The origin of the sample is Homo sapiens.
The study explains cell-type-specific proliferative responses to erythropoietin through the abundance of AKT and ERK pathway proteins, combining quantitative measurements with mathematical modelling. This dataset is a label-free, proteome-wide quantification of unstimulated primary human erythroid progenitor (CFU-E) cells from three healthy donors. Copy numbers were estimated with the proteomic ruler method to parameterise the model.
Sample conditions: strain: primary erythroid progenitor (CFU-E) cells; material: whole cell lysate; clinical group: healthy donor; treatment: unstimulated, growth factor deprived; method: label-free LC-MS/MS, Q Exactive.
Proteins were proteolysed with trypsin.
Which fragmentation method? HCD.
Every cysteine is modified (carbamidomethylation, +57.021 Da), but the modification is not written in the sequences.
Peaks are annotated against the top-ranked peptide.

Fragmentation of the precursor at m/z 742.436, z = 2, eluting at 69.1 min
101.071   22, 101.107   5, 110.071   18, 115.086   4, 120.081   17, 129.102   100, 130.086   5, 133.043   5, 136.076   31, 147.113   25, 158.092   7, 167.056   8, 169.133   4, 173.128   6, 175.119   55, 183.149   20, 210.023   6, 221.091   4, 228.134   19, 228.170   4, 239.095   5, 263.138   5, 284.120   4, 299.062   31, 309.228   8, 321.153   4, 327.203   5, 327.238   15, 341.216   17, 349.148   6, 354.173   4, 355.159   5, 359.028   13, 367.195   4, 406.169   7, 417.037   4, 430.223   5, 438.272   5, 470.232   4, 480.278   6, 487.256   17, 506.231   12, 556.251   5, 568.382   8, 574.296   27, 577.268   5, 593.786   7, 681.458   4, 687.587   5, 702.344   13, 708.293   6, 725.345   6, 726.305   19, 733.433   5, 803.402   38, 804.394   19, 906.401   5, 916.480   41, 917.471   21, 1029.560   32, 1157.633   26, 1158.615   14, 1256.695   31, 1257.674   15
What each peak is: 175.119 [y1], 487.256 [y4], 574.296 [y5], 702.344 [y6], 803.402 [y7], 916.480 [y8], 1029.560 [y9], 1157.633 [y10], 1256.695 [y11], 228.170 [b2], 327.238 [b3], 568.382 [b5], 681.458 [b6], 158.092 [y1-NH3], 470.232 [y4-NH3], 309.228 [b3-H2O], 438.272 [b4-NH3], 101.107 [a1], 733.433 [prec-H2O²⁺], 327.203 [int. VVQ], 341.216 [int. VQL], 101.071 [Q immonium]
Potential peptides:
- KVVQLITQSPSQR, very high, 99%
Modified residues: none; Formula: C64H114N20O20; Calculated monoisotopic mass: 1482.8518 Da; Intensity explained: 43%; Cleavages seen: 9 of 12; Protein match: Ankyrin repeat domain-containing protein 27 (ANKRD27, Q96NW4); Location: 289-301; Protein's organism: Homo sapiens; Neutral mass: 1482.857 Da; Order taken from the database: K1-V2, P10-Q12